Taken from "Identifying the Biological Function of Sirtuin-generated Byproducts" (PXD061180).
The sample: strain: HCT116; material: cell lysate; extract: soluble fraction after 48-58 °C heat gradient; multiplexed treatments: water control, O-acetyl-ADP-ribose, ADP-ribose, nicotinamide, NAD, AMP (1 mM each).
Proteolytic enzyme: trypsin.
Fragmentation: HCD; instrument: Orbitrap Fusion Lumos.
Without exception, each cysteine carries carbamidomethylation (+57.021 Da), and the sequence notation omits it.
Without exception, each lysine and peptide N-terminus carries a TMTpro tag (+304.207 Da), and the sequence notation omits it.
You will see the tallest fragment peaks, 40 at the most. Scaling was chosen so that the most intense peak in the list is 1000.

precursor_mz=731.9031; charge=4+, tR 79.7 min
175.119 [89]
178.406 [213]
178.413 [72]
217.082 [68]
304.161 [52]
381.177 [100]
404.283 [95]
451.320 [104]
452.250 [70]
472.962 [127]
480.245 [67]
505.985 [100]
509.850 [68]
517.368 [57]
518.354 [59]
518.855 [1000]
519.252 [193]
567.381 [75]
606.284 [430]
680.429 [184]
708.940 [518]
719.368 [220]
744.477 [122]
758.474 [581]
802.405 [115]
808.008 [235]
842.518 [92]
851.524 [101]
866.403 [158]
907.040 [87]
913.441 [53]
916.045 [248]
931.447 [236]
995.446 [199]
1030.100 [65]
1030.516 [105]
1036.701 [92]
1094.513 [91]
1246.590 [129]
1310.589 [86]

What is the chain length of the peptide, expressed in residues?
21 residues.

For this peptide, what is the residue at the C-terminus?
The residue is arginine (R).

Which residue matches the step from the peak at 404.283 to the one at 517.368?
Spacing 113.085 -> leucine or isoleucine (L/I), residue mass 113.084.

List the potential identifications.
{"VLSKPPEGVVSEVEM(+15.99)LSSQER": 0.99}

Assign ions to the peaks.
175.119 [y1+], 304.161 [y2+], 519.252 [y4+], 606.284 [y5+], 719.368 [y6+], 866.403 [y7+], 995.446 [y8+], 1094.513 [y9+], 1310.589 [y11+], 404.283 [b1+], 517.368 [b2+], 1036.701 [b4+], 518.855 [b4++], 567.381 [b5++], 680.429 [b7++], 708.940 [b8++], 758.474 [b9++], 808.008 [b10++], 851.524 [b11++], 916.045 [b12++], 1030.100 [b14++], 802.405 [y7-CH4SO+], 931.447 [y8-CH4SO+], 1030.516 [y9-CH4SO+], 1246.590 [y11-CH4SO+], 509.850 [b4-H2O++], 842.518 [b11-H2O++], 907.040 [b12-H2O++], 217.082 [int. SE], 381.177 [int. PPEG], 480.245 [int. PPEGV]

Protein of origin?
A-kinase anchor protein 12 (AKAP12, Q02952), residues 488 to 508.